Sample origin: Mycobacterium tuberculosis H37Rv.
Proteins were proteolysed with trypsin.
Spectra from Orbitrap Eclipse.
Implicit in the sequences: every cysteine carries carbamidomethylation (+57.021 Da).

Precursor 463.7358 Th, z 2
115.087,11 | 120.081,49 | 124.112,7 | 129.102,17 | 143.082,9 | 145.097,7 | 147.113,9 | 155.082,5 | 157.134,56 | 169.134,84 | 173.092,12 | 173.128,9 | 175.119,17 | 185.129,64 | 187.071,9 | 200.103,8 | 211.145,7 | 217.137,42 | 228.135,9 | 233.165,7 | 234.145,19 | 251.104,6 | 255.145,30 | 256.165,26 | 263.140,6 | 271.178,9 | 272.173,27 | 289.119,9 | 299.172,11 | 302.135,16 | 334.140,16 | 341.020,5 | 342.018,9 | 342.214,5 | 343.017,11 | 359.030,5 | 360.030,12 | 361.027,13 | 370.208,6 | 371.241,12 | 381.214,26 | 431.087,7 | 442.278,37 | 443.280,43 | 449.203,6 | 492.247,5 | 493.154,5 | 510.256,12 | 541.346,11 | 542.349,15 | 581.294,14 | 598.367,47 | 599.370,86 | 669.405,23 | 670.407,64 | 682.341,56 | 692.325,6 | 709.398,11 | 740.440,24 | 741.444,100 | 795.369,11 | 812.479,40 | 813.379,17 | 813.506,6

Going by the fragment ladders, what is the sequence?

From precursor m/z 463.7358 and charge 2+, the neutral mass comes to 925.457 Da.

Here is the y series, read from the C-terminus and starting from water plus a proton (19.018):
y1 147.113: +128.095 = K
y2 234.145: +87.032 = S
y3 381.214: +147.069 = F
y4 510.256: +129.042 = E
y5 581.294: +71.038 = A
y6 682.341: +101.047 = T
y7 813.379: +131.038 = M
Remaining mass between the last y ion and MH+: 113.09 = L/I

Match = LMTAEFSK, mass (calc.) = 925.458 Da. Telling L from I takes more than these masses.

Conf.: firm, 99%
Fragment ions:
- 147.113: y1 +K
- 234.145: y2 +S
- 381.214: y3 +F
- 510.256: y4 +E
- 581.294: y5 +A
- 682.341: y6 +T
- 813.379: y7 +M
- 129.102: y1-H2O
- 492.247: y4-H2O
- 795.369: y7-H2O
- 217.137: a2
- 120.081: F immonium
Probably mixed in: LAAAGVAVPR (2+), giving y1 175.119, b2 185.129, b3 256.165, y2 272.173, y3 371.241, y4 442.278, y5 541.346, y6 598.367, y7 669.405, y8 740.440